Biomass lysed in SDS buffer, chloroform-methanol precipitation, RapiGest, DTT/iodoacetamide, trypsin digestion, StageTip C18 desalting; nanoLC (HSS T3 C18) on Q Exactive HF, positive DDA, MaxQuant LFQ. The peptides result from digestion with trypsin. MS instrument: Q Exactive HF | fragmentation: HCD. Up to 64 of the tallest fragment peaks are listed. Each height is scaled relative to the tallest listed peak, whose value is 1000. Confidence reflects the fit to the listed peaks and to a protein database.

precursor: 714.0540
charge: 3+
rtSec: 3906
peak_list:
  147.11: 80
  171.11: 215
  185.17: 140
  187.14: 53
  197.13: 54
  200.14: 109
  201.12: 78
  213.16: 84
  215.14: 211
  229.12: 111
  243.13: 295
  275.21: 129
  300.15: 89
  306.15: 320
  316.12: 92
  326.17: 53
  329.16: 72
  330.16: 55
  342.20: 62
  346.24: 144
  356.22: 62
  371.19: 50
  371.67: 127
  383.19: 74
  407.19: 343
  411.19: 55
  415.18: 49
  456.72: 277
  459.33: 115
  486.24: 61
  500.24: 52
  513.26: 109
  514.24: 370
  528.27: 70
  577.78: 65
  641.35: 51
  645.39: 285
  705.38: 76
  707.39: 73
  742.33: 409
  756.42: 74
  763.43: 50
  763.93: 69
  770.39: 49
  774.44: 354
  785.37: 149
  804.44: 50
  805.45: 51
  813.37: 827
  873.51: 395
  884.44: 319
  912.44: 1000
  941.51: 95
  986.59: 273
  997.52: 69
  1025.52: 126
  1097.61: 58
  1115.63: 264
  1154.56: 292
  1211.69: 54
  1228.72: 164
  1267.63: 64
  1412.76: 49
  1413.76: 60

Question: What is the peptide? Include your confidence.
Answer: RGDNAPMAVIELVEGEIAKK, probability 99%

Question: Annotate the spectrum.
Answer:
147.11: y1
171.11: AV internal
185.17: VI-CO internal
200.14: AK internal
201.12: VE-CO internal
213.16: VI internal
215.14: IE-CO internal
229.12: VE internal
243.13: IE internal
275.21: y2
300.15: GEI internal
306.15: b6 2+
316.12: EGE internal
329.16: b3
342.20: VIE internal
346.24: y3
356.22: IEL internal
371.19: GEIA internal
371.67: b7 2+
407.19: b8 2+
415.18: VEGE internal
456.72: b9 2+
459.33: y4
513.26: b10 2+
514.24: b5
577.78: b11 2+
645.39: y6
742.33: b7
756.42: y7-H2O
774.44: y7
785.37: a8
805.45: y15-NH3 2+
813.37: b8
873.51: y8
884.44: a9
912.44: b9
986.59: y9
997.52: b19 2+
1025.52: b10
1115.63: y10
1154.56: b11
1211.69: y11-NH3
1228.72: y11

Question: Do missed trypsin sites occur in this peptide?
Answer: Cleavage did not occur after R1 and K19; the total is 2.

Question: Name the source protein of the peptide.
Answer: Large ribosomal subunit protein bL17 (rplQ, A0ABY6IA28), residues 104 to 123.

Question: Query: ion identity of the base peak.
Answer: Peak m/z 912.44 -> b9: the first 9 residues (RGDNAPMAV), charge 1+.